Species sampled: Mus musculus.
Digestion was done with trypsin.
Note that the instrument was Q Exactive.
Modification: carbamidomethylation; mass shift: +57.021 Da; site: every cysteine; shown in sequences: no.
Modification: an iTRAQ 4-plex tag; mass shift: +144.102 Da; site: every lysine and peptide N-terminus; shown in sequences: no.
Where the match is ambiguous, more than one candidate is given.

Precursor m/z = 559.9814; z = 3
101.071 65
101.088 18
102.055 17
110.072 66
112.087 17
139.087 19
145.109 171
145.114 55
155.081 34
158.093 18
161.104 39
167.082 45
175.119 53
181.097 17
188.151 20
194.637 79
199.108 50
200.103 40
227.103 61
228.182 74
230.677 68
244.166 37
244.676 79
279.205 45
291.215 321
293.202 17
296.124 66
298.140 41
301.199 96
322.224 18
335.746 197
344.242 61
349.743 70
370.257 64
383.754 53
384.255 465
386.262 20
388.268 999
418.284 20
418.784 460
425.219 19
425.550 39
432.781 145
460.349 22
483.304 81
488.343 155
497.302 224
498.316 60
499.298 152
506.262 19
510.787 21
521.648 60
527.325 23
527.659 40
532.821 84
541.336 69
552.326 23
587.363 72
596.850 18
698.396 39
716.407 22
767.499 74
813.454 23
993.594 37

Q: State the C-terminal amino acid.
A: Lysine [K].

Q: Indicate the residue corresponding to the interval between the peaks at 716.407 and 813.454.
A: The separation is 97.047, consistent with proline (P) at residue mass 97.053.

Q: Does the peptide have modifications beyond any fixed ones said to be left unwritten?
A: Yes, this peptide carries phosphorylation on S5.

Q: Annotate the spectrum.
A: 291.215 is y_1 +K, 388.268 is y_2 +P, 194.637 is y_2²⁺, 587.363 is y_4 +AQ, 716.407 is y_5 +E, 813.454 is y_6 +P, 488.343 is b_2 +AK, 244.676 is b_2²⁺, 293.202 is b_3²⁺ +P, 349.743 is b_4²⁺ +L, 370.257 is y_2-H2O, 498.316 is y_3-H2O, 499.298 is y_3-NH3, 698.396 is y_5-H2O, 767.499 is b_5-H3PO4, 384.255 is b_5-H3PO4²⁺, 432.781 is b_6-H3PO4²⁺, 993.594 is b_7-H3PO4, 497.302 is b_7-H3PO4²⁺, 532.821 is b_8-H3PO4²⁺, 596.850 is b_9-H3PO4²⁺, 188.151 is a_1, 460.349 is a_2, 527.325 is prec-H3PO4³⁺, 199.108 is internal PE-CO, 200.103 is internal AQ, 227.103 is internal PE, 298.140 is internal PEA, 101.071 is imm Q, 102.055 is imm E, 145.109 is whole tag, 527.659 is prec-H3PO4³⁺ 13C

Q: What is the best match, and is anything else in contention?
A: AKPLS[Phospho]PEAQPK (firm)

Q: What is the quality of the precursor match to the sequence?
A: The deviation from the calculated m/z of 559.9815 is -0.3 ppm.